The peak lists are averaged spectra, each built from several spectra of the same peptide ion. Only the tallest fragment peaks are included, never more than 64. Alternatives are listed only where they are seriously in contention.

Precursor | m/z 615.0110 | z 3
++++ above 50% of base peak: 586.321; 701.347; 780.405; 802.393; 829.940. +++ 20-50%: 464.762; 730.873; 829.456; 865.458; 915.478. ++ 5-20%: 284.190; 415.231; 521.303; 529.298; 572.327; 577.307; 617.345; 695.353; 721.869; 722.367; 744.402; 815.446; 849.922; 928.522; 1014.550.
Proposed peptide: IAVVAHTHVITN[Deamidated]GPVTGR [99%]
Formula: C81H135N25O24
Monoisotopic mass: 1842.0112 Da
Bonds covered: 11 of 17
Order not shown by the fragments: H6-H8, P14-R18
Peak identities:
529.298 → y5
586.321 → y6
701.347 → y7
802.393 → y8
915.478 → y9
1014.550 → y10
695.353 → y13^2+
730.873 → y14^2+
780.405 → y15^2+
829.940 → y16^2+
865.458 → y17^2+
577.307 → y17^3+
284.190 → b3
829.456 → b8
415.231 → b8^2+
928.522 → b9
464.762 → b9^2+
521.303 → b10^2+
721.869 → y14-18^2+
722.367 → y14-18^2+ 13C

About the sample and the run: The material is from Zea mays. Fragmentation | CID.